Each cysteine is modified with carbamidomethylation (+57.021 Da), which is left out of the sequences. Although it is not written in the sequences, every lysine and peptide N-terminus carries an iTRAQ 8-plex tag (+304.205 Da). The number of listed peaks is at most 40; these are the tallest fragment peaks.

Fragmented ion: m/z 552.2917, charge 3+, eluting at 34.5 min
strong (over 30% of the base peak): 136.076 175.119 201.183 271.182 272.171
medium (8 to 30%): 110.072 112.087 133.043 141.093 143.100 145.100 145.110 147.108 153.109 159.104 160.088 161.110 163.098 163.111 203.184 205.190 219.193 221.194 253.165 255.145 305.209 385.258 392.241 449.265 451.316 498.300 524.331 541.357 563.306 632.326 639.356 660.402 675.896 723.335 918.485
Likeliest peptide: SGNCYLDIRPR
Probability: 0.99
Close rivals: nothing close
PTMs: only the fixed ones; Molecular formula: C63[13C]7H115N22[15N]O21S; Explained intensity: 50%; Species: Homo sapiens; Observed mass: 1653.853 Da; Residues the ladder does not order: Y5-D7, I8-R9
Peak annotations:
271.182 → y(4)++
175.119 → y(1)
136.076 → Y immonium
272.171 → y(2)
563.306 → b(3)
524.331 → y(4)-NH3
541.357 → y(4)
133.043 → C(cam) immonium
498.300 → internal LDIR
639.356 → y(5)-NH3
305.209 → cleaved tag
112.087 → R-NH3 immonium
392.241 → b(1)
723.335 → b(4)
632.326 → y(10)++
449.265 → b(2)
255.145 → y(2)-NH3

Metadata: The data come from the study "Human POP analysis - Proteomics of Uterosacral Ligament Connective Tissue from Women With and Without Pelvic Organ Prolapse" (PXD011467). The sample was sourced from Homo sapiens. Conditions of this sample: material: uterosacral ligament connective tissue. Cleavage enzyme: trypsin. Instrument used: Q Exactive.